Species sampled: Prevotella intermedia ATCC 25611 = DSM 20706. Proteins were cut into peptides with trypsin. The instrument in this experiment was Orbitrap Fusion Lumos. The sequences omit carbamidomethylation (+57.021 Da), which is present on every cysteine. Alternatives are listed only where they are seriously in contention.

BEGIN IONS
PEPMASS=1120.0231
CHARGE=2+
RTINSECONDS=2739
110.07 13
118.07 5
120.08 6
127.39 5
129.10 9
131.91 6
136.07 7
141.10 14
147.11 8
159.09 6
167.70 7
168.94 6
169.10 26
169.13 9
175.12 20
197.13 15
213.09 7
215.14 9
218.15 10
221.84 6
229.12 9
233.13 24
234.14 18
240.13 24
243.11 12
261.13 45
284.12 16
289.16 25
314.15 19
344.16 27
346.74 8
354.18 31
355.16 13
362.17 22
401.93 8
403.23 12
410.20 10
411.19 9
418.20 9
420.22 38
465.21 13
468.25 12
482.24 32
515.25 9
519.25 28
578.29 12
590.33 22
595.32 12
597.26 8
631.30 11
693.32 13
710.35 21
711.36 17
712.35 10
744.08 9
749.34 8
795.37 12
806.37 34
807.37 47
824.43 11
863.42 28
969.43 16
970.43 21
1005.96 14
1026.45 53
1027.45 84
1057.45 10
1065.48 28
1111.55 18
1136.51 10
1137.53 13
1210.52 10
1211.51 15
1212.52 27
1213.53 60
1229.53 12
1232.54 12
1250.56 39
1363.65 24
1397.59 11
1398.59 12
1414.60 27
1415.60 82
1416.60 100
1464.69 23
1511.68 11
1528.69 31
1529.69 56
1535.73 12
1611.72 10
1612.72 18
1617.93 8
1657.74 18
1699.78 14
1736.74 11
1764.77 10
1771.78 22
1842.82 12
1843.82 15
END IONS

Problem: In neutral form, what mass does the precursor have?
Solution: 2238.032 Da; that is (m/z − 1.00728) times 2.

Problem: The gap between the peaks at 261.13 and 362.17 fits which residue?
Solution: Observed difference: 101.04. Matching residue: threonine (T). Residue mass: 101.05.

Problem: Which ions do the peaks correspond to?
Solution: 147.11 -> y1, 234.14 -> y2, 420.22 -> y3, 590.33 -> y5, 863.42 -> y8, 1065.48 -> y10, 1250.56 -> y12, 1363.65 -> y13, 1464.69 -> y14, 1535.73 -> y15, 261.13 -> b2, 362.17 -> b3, 129.10 -> y1-H2O, 197.13 -> b2-CH4SO, 344.16 -> b3-H2O, 233.13 -> a2, 159.09 -> imm W

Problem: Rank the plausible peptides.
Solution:
- M(+15.99)LTLDNATINASDGSEGIWSK - probable

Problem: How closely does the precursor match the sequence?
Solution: The error is -7.0 ppm relative to the theoretical m/z of 1120.0310.

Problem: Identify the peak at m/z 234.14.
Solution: m/z 234.14 is due to y2, that is, the last 2 residues (SK), charge 1+.

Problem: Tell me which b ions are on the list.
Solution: b2 and b3.